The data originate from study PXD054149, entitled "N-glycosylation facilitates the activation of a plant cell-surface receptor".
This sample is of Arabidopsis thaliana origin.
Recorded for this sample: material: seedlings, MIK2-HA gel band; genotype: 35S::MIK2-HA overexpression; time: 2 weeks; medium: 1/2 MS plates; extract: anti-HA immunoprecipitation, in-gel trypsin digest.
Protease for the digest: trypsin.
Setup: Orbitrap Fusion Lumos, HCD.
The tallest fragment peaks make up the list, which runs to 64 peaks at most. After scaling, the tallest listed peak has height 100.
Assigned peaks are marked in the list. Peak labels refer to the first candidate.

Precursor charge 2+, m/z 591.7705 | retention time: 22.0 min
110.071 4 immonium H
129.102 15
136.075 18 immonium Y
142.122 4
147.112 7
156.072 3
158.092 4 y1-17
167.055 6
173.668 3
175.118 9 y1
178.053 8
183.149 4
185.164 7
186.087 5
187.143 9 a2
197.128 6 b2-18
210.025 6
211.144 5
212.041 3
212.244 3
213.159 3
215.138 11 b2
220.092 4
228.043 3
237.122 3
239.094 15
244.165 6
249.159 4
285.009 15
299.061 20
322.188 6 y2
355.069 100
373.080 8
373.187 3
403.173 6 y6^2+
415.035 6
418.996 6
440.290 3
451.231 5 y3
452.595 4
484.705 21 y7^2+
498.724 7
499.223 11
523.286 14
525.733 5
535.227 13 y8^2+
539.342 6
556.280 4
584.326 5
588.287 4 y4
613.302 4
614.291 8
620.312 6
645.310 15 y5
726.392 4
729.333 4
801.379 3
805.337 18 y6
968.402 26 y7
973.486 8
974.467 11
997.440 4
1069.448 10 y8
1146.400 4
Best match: ITYC[+57.0215]GHEFR (confidence 0.99)
PTMs: carbamidomethylation on C4
Theoretical neutral mass: 1181.5288 Da
Precursor error: -2.0 ppm
Matched intensity: 32%
Bonds covered: 8 of 8
Order not shown by the fragments: none